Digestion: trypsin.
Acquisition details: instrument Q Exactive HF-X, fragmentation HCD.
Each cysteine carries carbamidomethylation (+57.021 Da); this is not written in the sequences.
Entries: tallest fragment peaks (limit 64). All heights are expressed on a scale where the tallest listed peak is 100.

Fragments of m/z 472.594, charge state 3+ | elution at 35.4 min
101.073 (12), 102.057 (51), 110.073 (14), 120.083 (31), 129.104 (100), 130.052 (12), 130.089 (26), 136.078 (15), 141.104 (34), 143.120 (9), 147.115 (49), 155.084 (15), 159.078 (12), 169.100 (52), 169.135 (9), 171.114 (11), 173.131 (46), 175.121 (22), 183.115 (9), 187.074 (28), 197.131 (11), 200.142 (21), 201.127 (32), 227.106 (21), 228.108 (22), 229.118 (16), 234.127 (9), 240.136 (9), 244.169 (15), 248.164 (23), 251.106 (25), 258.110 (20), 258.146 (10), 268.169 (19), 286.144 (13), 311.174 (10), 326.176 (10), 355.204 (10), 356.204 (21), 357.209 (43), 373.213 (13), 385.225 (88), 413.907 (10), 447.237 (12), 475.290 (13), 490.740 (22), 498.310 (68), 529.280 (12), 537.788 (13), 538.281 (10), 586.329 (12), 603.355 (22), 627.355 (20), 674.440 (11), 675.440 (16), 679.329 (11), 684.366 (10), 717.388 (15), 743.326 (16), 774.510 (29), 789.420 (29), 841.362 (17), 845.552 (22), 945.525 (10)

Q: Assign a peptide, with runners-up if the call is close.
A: RIDIEGEQNITK - 99%

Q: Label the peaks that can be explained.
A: 129.104 y(1)-H2O+ | 385.225 b(3)+ | 498.310 b(4)+ | 102.057 imm E | 147.115 y(1)+ | 789.420 y(7)+ | 130.089 y(1)-NH3+ | 248.164 y(2)+ | 603.355 y(5)+ | 627.355 b(5)+ | 475.290 y(4)+ | 101.073 imm Q | 586.329 y(5)-NH3+